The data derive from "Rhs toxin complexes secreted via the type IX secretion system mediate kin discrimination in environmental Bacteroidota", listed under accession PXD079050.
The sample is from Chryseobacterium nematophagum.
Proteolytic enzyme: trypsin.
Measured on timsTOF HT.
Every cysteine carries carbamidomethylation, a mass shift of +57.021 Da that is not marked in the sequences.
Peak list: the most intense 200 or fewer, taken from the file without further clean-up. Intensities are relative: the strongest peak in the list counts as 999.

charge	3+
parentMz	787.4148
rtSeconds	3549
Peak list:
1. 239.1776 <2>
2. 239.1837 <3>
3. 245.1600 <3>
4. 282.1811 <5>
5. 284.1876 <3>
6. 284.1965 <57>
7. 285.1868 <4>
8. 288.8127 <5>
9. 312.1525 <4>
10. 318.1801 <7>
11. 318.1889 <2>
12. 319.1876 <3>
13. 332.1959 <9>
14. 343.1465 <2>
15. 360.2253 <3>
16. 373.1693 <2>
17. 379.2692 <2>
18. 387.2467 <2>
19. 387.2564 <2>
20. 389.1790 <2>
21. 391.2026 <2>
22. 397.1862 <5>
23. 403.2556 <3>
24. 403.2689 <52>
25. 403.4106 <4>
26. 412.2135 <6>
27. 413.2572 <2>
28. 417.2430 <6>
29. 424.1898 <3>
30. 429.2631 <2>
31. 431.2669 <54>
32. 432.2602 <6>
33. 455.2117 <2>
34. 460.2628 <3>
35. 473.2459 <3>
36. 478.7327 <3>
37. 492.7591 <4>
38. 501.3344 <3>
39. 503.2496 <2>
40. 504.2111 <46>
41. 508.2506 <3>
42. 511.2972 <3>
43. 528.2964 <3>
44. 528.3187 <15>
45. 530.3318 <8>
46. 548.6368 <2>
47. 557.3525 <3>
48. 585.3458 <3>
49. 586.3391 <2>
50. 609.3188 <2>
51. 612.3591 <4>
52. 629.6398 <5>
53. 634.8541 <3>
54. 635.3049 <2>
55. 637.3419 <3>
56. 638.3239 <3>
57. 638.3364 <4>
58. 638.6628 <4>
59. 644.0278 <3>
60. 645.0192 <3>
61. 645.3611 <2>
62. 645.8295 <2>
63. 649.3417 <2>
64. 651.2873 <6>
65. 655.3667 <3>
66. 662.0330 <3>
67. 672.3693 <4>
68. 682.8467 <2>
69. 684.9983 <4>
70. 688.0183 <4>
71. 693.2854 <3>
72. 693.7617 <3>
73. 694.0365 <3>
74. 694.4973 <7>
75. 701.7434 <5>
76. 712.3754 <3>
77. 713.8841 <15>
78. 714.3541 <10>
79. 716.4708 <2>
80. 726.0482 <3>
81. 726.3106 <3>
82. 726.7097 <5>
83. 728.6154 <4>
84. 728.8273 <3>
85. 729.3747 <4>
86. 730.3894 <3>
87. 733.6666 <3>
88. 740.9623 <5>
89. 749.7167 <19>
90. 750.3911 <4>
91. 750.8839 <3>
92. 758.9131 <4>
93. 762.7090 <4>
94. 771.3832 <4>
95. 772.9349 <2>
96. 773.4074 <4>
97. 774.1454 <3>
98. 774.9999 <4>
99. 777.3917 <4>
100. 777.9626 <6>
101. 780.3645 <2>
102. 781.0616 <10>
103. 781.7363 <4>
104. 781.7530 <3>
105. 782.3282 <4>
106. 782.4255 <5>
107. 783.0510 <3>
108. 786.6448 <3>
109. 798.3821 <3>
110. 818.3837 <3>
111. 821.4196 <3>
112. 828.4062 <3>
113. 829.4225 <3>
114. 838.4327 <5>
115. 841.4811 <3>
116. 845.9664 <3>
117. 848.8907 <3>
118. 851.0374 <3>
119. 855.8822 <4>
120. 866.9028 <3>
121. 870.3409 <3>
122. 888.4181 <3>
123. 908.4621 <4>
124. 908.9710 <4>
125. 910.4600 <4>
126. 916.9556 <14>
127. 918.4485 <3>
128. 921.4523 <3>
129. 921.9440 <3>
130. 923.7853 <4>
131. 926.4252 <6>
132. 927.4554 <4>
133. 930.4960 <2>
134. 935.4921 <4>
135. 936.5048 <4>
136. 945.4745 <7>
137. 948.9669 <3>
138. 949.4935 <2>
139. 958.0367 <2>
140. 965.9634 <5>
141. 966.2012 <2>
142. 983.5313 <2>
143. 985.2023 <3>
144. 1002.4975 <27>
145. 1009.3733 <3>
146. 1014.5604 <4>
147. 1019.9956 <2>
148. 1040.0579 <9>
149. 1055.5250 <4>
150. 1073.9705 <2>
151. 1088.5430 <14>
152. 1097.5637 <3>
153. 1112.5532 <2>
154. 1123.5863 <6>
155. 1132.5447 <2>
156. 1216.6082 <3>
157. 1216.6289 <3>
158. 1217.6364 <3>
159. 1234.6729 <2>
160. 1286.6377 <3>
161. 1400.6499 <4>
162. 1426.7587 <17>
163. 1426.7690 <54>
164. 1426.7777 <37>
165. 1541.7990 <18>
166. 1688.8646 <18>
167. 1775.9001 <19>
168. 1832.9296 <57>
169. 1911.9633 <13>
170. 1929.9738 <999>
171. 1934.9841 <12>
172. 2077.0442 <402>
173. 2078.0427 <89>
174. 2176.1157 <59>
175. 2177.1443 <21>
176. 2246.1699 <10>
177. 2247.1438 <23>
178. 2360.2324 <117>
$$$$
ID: IAVFPGSFDPITLGHYDIIER 99%
Molecular formula: C111H166N26O31
Mass error: +0.6 ppm
Matched intensity: 79%
Protein: Phosphopantetheine adenylyltransferase (coaD, A0A3M7TEE4)
Location: 3-23
Species: Chryseobacterium nematophagum
Assignments: 284.1965 -> b3, 318.1801 -> AVF internal, 389.1790 -> FPGS internal, 403.2689 -> a4, 413.2572 -> b4-H2O, 417.2430 -> y3, 431.2669 -> b4, 473.2459 -> y7^2, 504.2111 -> PGSFD internal, 528.3187 -> b5, 530.3318 -> y4, 585.3458 -> b6, 672.3693 -> b7, 713.8841 -> y12^2, 749.7167 -> y20^3, 781.7363 -> parent-NH3^3, 916.9556 -> y16^2, 945.4745 -> y7, 1002.4975 -> y8, 1097.5637 -> y9-H2O, 1216.6289 -> y10, 1217.6364 -> y10 13C, 1426.7690 -> y12, 1541.7990 -> y13, 1688.8646 -> y14, 1775.9001 -> y15, 1832.9296 -> y16, 1911.9633 -> y17-H2O, 1929.9738 -> y17, 2077.0442 -> y18, 2078.0427 -> y18 13C, 2176.1157 -> y19, 2247.1438 -> y20, 2360.2324 -> parent